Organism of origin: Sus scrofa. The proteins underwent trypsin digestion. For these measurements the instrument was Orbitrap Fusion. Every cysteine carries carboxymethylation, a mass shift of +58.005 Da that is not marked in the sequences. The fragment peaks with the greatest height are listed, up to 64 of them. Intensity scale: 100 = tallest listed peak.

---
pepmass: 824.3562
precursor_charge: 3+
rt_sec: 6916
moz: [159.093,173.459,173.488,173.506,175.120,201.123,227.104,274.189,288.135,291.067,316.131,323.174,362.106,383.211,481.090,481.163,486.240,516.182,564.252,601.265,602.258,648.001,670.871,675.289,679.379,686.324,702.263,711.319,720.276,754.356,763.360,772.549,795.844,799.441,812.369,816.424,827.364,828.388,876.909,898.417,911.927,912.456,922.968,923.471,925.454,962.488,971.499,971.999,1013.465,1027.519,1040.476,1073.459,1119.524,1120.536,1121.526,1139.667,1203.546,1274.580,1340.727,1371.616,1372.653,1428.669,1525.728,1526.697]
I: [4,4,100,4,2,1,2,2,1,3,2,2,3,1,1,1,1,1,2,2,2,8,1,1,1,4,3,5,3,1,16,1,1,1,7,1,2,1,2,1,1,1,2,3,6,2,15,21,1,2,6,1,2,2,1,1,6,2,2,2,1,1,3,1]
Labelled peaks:
* 175.120 = y1 +R
* 274.189 = y2 +V
* 564.252 = y4 +CE
* 711.319 = y5 +F
* 812.369 = y6 +T
* 925.454 = y7 +L
* 1040.476 = y8 +D
* 1203.546 = y9 +Y
* 1274.580 = y10 +A
* 1371.616 = y11 +P
* 686.324 = y11++
* 1428.669 = y12 +G
* 1525.728 = y13 +P
* 763.360 = y13++
* 911.927 = y16++ +APE
* 291.067 = b2 +CE
* 362.106 = b3 +A
* 720.276 = b6 +WTA
* 754.356 = y13-H2O++
* 702.263 = b6-H2O
* 323.174 = internal PGPA
* 486.240 = internal PGPAY
* 601.265 = internal PGPAYD
* 159.093 = Imm-W
Likeliest peptide: CEAWTAPEPGPAYDLTFCEVR, probability 0.99
Elemental formula: C109H155N25O37S2; Theoretical neutral mass: 2470.0457 Da; Precursor error: +0.4 ppm; Matched intensity: 30%; Backbone bonds with an ion: 16 of 20; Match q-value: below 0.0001